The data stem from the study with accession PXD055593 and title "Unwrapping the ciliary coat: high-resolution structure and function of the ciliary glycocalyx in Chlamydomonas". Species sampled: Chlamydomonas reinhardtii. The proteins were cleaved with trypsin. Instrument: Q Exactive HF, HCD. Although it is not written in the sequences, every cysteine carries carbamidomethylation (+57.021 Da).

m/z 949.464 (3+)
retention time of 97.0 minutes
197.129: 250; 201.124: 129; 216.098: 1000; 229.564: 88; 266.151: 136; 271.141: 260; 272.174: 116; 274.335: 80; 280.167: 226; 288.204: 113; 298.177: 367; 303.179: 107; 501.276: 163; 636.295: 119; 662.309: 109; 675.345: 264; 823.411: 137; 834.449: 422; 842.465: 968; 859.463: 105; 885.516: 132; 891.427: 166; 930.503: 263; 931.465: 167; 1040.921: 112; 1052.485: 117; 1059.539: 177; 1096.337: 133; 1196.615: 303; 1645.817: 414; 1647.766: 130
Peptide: SAGMPVTVGNTWPSHQHEAALSSPTAGR (90%)
Modifications: none
Backbone bonds with an ion: 10 of 27
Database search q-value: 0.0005
Protein match: Uncharacterized protein (CHLRE_02g091900v5, A0A2K3E1D8)
Organism: Chlamydomonas reinhardtii
Precursor neutral mass: 2845.370 Da
Assigned peaks: y3 (303.18); y5 (501.28); y7 (675.35); y9 (859.46); y10 (930.50); y11 (1059.54); y12 (1196.62); y16 (1645.82); y16++ (823.41); y20++ (1052.49); b3 (216.10); internal-PV (197.13); internal-VT (201.12); internal-VGN (271.14); internal-PVT-H2O (280.17); internal-PVT (298.18)